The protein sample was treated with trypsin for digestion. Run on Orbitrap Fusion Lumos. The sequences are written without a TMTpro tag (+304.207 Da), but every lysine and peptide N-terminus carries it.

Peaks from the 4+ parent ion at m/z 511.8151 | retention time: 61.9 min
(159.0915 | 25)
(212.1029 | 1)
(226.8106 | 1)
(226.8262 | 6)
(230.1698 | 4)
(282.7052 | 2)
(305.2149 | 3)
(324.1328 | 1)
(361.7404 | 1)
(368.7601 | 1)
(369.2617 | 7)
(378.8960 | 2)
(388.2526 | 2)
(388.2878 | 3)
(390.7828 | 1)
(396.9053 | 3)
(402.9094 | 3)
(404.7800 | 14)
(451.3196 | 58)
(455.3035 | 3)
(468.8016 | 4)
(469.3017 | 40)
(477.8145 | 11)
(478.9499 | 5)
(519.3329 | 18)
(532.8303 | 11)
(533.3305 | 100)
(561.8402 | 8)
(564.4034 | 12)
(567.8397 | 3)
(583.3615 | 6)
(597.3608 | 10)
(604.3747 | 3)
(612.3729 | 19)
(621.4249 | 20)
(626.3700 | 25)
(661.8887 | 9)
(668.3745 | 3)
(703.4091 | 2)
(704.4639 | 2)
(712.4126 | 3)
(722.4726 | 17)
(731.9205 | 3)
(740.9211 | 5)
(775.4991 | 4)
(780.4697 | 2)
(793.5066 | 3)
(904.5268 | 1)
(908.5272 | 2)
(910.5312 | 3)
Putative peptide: KAEQWATGLK
P(correct): 99%
Mods: only the fixed ones; Share of listed intensity explained: 72%; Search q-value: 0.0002; Observed mass: 2043.231 Da; Order not shown by the fragments: none
Peaks accounted for:
  159.09 imm(W)
  282.71 y2^2
  305.21 whole tag
  361.74 y4^2
  369.26 b1^2
  388.25 y5-H2O^2
  404.78 b2^2
  451.32 y1
  469.30 b3^2
  533.33 b4^2
  564.40 y2
  621.42 y3
  626.37 b5^2
  661.89 b6^2
  703.41 b7-H2O^2
  704.46 y4-H2O
  712.41 b7^2
  722.47 y4
  731.92 b8-H2O^2
  740.92 b8^2
  775.50 y5-H2O
  793.51 y5